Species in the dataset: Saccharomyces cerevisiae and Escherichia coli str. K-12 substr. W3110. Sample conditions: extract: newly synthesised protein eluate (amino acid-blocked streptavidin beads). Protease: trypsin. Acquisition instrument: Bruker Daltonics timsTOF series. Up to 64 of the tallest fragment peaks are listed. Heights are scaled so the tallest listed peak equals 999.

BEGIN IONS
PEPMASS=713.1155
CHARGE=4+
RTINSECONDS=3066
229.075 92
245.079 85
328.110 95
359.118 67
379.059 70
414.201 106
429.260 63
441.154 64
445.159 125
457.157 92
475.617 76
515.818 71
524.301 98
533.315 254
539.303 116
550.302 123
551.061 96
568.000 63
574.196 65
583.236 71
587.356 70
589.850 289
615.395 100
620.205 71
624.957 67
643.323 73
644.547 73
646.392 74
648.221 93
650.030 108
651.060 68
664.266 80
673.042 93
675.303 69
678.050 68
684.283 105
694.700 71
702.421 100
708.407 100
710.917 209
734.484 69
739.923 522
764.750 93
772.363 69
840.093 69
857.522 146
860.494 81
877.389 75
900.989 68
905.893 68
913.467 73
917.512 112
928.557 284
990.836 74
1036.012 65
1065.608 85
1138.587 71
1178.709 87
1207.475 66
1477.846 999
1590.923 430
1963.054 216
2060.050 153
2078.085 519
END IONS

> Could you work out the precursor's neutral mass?
2848.433 Da, i.e. (m/z − 1.00728) × 4.

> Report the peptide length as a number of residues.
It contains 25 residues.

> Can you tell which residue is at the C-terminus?
R, arginine.

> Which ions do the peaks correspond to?
y13 1477.846; y18 2078.085; y14 1590.923; y10^2 589.850; y8 928.557; y9^2 533.315; y17 1963.054; y12^2 710.917; y18-H2O 2060.050; y7 857.522; int(AEDE) 445.159; y16^2 917.512; int(NELG) 414.201; y5 615.395; y9-H2O^2 524.301; y20^3 764.750; y10 1178.709; int(ED) 245.079; y9 1065.608; y15^2 860.494; y11^2 646.392; b7 772.363; int(DEN) 359.118; y7^2 429.260

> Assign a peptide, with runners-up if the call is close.
LAEDETLDENELGEILHAIEKNVVR
Conf.: high
Not ruled out: none

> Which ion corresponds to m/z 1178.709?
The peak at m/z 1178.709 is the ion y10, which here means the last 10 residues (LHAIEKNVVR), charge 1+.

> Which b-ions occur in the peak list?
b7.

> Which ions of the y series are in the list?
y5, y7, y8, y9, y10, y11, y12, y13, y14, y15, y16, y17, y18 and y20.

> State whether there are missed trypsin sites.
1, after K21.